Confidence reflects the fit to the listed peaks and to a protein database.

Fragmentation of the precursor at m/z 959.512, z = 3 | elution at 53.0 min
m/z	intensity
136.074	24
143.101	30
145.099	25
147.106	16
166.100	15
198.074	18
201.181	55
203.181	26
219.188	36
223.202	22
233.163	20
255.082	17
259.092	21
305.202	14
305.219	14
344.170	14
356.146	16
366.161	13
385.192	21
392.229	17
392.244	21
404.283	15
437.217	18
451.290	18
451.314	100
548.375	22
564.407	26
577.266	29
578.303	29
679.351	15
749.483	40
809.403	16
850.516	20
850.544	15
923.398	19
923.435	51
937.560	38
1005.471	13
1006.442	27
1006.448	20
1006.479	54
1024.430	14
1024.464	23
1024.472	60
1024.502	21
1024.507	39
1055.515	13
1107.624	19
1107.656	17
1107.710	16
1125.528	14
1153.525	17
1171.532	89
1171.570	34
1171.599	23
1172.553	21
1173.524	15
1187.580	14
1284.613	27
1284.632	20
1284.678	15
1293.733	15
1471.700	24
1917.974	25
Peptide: [iTRAQ8plex]-SGETEDTFIADLSVGLSTGQIK[iTRAQ8plex] - confident
Molecular formula: C111[13C]14H206N30[15N]2O44
Theoretical neutral mass: 2875.5276 Da
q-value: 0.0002
Marked peaks: [(392.244, "b1"), (451.314, "y1"), (564.407, "y2"), (578.303, "b3"), (679.351, "b4"), (749.483, "y4"), (850.516, "y5"), (923.435, "b6"), (937.560, "y6"), (1006.448, "b7-H2O"), (1024.472, "b7"), (1107.656, "y8"), (1153.525, "b8-H2O"), (1171.532, "b8"), (1284.632, "b9")]

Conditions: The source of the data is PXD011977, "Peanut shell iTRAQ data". The sample was sourced from Arachis hypogaea. The sample: run type: fraction series; material: shell; extract: high-pH reversed-phase peptide fraction; itraq channels: mixed treatment conditions. Cleavage enzyme: trypsin. Acquisition instrument: TripleTOF 5600.